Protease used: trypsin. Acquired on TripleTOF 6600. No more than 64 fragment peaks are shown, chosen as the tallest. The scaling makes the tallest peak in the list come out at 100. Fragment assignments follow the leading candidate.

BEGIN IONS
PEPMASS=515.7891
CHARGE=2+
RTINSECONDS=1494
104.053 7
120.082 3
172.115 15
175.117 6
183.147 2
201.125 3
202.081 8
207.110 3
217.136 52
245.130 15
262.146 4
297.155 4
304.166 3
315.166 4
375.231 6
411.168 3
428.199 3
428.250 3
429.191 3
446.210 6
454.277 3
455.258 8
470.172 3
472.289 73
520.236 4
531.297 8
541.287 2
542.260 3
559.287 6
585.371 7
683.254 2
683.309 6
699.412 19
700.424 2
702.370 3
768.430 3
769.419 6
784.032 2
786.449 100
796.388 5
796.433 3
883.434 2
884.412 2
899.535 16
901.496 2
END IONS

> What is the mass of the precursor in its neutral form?
The value is 1029.564 Da, the product of (m/z − 1.00728) and 2.

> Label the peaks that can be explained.
immonium M = 104.053 | y1 = 175.117 | int. SN = 202.081 | a2 = 217.136 | b2 = 245.130 | y2 = 262.146 | int. LSN-H2O = 297.155 | a3 = 304.166 | int. LSN = 315.166 | y3 = 375.231 | b4-H2O = 428.199 | int. LSNI = 428.250 | b4 = 446.210 | y4-H2O = 454.277 | y4-NH3 = 455.258 | y4 = 472.289 | b5-H2O = 541.287 | b5-NH3 = 542.260 | b5 = 559.287 | y5 = 585.371 | y6 = 699.412 | y7-H2O = 768.430 | b7 = 769.419 | y7 = 786.449 | y8 = 899.535

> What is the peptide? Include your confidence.
MLSNIPISR
Confidence: 99%

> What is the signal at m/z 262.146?
m/z 262.146 = y2; the last 2 residues (SR), charge 1+.

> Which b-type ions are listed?
b2, b4, b5 and b7.

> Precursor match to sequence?
By calculation the m/z is 515.7893, which means an error of -0.4 ppm.